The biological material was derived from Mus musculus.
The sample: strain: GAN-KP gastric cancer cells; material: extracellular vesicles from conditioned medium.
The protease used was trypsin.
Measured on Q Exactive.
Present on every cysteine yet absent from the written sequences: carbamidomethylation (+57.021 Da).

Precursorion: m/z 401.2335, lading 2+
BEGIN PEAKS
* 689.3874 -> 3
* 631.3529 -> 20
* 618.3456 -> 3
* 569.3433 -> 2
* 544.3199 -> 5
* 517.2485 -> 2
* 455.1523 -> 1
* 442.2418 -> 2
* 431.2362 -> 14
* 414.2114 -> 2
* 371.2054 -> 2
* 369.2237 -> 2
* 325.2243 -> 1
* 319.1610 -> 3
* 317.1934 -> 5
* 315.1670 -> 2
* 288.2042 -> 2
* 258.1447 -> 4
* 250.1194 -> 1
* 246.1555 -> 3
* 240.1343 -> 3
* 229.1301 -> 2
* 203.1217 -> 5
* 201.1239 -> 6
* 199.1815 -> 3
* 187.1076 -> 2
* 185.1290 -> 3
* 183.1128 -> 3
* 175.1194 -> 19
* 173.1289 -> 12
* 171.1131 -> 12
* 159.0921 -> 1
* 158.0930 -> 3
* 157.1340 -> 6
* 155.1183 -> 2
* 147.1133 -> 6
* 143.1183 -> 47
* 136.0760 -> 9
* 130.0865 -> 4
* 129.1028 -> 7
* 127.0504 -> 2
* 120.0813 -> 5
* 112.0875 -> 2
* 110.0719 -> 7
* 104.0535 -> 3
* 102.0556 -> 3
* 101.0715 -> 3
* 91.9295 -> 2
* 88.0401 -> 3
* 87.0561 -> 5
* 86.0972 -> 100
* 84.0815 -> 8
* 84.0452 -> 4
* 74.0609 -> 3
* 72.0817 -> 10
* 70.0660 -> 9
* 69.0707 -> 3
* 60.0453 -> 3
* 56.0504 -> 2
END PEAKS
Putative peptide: GLSLNAAR (0.99)
Formula: C33H60N12O11; Mass error: +2.5 ppm; Share of listed intensity explained: 66%; Backbone bonds with an ion: 6 of 7; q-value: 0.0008; Residues whose order the peaks leave open: G1-L2
Matched peaks: imm. S 60.05, imm. L/I 86.10, imm. N 87.06, imm. R-NH3 112.09, a2 143.12, y1-NH3 158.09, b2 171.11, int. LS-CO 173.13, y1 175.12, int. LS-H2O 183.11, int. LS 201.12, y2-NH3 229.13, b3-H2O 240.13, y2 246.16, b3 258.14, int. SLN 315.17, y3 317.19, y4-NH3 414.21, y4 431.24, y5 544.32, y6 631.35